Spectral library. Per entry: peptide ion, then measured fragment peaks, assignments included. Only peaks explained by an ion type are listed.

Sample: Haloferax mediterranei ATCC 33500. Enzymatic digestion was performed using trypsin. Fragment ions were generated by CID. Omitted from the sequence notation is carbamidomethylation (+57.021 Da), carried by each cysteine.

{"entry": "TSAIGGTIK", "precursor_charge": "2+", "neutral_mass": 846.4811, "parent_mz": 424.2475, "peak_list": [[74.060, 46, "a1"], [84.080, 30, "K-NH3 immonium"], [86.095, 78, "L/I immonium"], [130.089, 21, "y1-NH3"], [147.113, 50, "y1"], [161.092, 24, "a2"], [189.087, 94, "b2"], [201.119, 44, "y4-NH3++"], [242.109, 49, "b3-H2O"], [260.123, 31, "b3"], [373.203, 29, "b4"], [475.282, 100, "y5"], [588.367, 66, "y6"], [659.400, 39, "y7"], [746.447, 23, "y8"]]}
Match confidence: 99%

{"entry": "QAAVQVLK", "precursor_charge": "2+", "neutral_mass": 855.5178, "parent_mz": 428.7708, "peak_list": [[72.081, 36, "V immonium"], [84.080, 11, "K-NH3 immonium"], [86.096, 56, "L/I immonium"], [101.071, 13, "a1"], [101.106, 10, "K immonium"], [147.112, 10, "y1"], [182.089, 7, "b2-H2O"], [183.074, 8, "b2-NH3"], [200.100, 8, "b2"], [260.198, 7, "y2"], [329.223, 19, "y6++"], [419.763, 100, "parent-H2O++"], [469.313, 7, "y4-H2O"], [487.327, 27, "y4"], [586.384, 11, "y5"], [657.417, 26, "y6"]]}
Match confidence: 95%

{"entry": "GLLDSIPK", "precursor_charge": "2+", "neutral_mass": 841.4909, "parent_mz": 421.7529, "peak_list": [[86.095, 100, "L/I immonium"], [87.097, 5, "L/I immonium isotope"], [143.117, 88, "a2"], [171.111, 54, "b2"], [201.124, 6, "int. SI"], [226.155, 9, "y2-H2O"], [244.166, 43, "y2"], [284.197, 8, "b3"], [393.236, 6, "y7++"], [444.277, 13, "y4"], [559.308, 17, "y5"], [599.336, 5, "b6"], [672.394, 62, "y6"]]}
Match confidence: 99%

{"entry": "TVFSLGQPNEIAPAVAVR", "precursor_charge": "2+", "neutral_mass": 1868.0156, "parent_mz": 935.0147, "peak_list": [[86.094, 7, "L/I immonium"], [175.119, 14, "y1"], [201.123, 23, "b2"], [247.141, 11, "int. VF"], [274.184, 15, "y2"], [345.225, 20, "y3"], [386.202, 9, "int. SLGQ"], [435.229, 7, "b4"], [525.261, 8, "int. PNEIA"], [530.302, 21, "b5-H2O"], [548.301, 6, "b5"], [568.822, 16, "y11++"], [605.334, 12, "b6"], [612.388, 25, "y6"], [632.846, 15, "y12++"], [683.418, 17, "y7"], [715.385, 9, "b7-H2O"], [733.389, 37, "b7"], [761.419, 9, "y15++"], [761.925, 13, "y15++ isotope"], [796.514, 6, "y8"], [826.440, 5, "y16-NH3++"], [834.953, 8, "y16++"], [926.008, 9, "parent-H2O++"], [926.481, 6, "b9-H2O"], [1136.640, 100, "y11"], [1186.602, 6, "b11"], [1187.610, 7, "b11 isotope"], [1257.633, 6, "b12"], [1321.716, 24, "y13"]]}
Match confidence: 99%